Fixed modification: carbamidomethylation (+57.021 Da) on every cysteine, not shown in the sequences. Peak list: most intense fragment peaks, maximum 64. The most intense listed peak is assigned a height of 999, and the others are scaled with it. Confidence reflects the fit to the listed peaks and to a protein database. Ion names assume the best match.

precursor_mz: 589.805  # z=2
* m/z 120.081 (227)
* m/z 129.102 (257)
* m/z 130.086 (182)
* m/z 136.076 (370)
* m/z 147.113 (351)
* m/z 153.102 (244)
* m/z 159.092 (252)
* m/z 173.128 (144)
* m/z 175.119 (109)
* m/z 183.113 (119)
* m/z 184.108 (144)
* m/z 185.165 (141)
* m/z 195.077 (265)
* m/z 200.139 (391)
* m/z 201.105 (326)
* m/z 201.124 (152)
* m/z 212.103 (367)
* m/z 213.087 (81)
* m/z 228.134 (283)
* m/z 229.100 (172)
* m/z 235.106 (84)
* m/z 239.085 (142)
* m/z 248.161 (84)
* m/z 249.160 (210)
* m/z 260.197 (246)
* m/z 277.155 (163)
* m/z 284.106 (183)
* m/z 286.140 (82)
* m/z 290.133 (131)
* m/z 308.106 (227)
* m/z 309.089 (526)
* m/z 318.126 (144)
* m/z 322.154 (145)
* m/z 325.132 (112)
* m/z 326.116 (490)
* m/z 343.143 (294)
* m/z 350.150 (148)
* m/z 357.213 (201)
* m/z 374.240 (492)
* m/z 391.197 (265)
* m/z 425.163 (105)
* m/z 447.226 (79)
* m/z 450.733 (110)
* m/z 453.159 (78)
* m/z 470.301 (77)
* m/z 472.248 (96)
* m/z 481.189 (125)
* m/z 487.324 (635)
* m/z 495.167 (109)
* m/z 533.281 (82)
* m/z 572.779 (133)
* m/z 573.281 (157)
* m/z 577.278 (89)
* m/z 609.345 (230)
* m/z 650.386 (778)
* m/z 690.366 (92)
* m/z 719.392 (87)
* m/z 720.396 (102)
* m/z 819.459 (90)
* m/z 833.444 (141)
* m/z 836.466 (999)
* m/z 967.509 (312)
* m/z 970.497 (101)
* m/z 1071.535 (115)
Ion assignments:
mz,ion
129.10,y1-H2O
130.09,y1-NH3
136.08,imm(Y)
147.11,y1
159.09,imm(W)
184.11,a2
195.08,b2-NH3
200.14,int LN-CO
201.11,int PM-CO
212.10,b2
228.13,int LN
229.10,int PM
249.16,int YL-CO
260.20,y2
277.16,int YL
290.13,int MW-CO
318.13,int MW
322.15,int WY-CO
325.13,b3-H2O
326.12,b3-NH3
343.14,b3
350.15,int WY
357.21,y3-NH3
374.24,y3
391.20,int YLN
470.30,y4-NH3
481.19,int MWY
487.32,y4
577.28,int WYLN
650.39,y5
836.47,y6
967.51,y7
Candidates, best first:
1. NPMWYLNLK [confident, 99%]
Calculated monoisotopic mass: 1177.5954 Da; From protein: Deazaflavin-dependent nitroreductase (ddn, P9WP15); Residues: 85-93; Species: Mycobacterium tuberculosis; Measured neutral mass: 1177.595 Da; Stretches of unproven order: N1-P2

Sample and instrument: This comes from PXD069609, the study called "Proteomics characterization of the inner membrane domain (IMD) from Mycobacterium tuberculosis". The biological source of the sample is Mycobacterium tuberculosis TBR27. Experimental condition: material: inner membrane domain fraction; medium: Middlebrook 7H9 with OADC. The protease used was trypsin. The peptides were measured on Q Exactive.